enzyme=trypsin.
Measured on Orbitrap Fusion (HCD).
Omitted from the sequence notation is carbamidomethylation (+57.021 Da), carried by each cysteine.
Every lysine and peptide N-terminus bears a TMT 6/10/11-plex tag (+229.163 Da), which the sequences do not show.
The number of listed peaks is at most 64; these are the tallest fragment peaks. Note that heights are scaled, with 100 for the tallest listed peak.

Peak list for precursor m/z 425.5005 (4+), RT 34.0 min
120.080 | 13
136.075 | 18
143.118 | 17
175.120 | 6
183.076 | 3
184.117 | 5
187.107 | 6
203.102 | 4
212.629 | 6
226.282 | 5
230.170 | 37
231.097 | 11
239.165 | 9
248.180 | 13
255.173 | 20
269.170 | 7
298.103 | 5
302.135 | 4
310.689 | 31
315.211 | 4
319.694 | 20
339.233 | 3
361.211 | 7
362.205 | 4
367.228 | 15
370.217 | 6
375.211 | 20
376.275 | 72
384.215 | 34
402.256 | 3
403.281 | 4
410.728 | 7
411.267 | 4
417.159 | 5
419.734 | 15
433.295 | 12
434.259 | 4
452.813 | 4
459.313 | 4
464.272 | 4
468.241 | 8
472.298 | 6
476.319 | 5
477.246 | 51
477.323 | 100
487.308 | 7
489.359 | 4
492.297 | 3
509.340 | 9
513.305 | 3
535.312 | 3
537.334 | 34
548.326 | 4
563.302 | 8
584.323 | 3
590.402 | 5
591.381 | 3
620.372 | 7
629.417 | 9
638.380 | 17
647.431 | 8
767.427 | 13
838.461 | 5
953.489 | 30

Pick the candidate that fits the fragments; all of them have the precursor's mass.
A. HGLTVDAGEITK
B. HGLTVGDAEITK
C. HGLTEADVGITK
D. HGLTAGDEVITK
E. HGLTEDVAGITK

Answer C: HGLTEADVGITK. Per candidate, the matched b and y ions number 11 for A, 11 for B, 18 for C, 11 for D and 14 for E.

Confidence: 99%
Assigned peaks: 376.275 is y1 +K; 477.323 is y2 +T; 239.165 is y2²⁺; 590.402 is y3 +I; 647.431 is y4 +G; 367.228 is b1 +H; 184.117 is b1²⁺; 212.629 is b2²⁺ +G; 537.334 is b3 +L; 269.170 is b3²⁺; 638.380 is b4 +T; 319.694 is b4²⁺; 767.427 is b5 +E; 384.215 is b5²⁺; 838.461 is b6 +A; 419.734 is b6²⁺; 953.489 is b7 +D; 477.246 is b7²⁺; 459.313 is y2-H2O; 629.417 is y4-H2O; 315.211 is y4-H2O²⁺; 620.372 is b4-H2O; 310.689 is b4-H2O²⁺; 375.211 is b5-H2O²⁺; 410.728 is b6-H2O²⁺; 468.241 is b7-H2O²⁺; 339.233 is a1; 509.340 is a3; 203.102 is internal-TE-CO; 231.097 is internal-TE; 302.135 is internal-TEA; 417.159 is internal-TEAD; 230.170 is tag ion